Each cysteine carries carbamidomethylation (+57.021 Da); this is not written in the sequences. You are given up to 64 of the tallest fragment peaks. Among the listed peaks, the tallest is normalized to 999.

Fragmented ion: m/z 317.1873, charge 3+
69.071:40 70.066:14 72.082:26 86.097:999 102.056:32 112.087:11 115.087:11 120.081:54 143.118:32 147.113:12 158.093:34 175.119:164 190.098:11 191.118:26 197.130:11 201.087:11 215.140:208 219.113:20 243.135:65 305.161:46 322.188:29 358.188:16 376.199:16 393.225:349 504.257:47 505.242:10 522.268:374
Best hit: AVLAVHPDK 40%; SKIVAEFR 30%
The fragments do not clearly separate these candidates.
Precursor neutral mass: 948.540 Da
Ions assigned (top candidate): imm. P = 70.066, imm. V = 72.082, imm. L/I = 86.097, a(2) = 143.118, y(1) = 147.113, b(8)-H2O 2+ = 393.225

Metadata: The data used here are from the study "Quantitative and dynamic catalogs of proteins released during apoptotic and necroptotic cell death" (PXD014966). The origin of the sample is Homo sapiens. Recorded for this sample: time: 7 h; method: label-free. Enzymatic digestion was performed using trypsin. MS/MS fragmentation: HCD.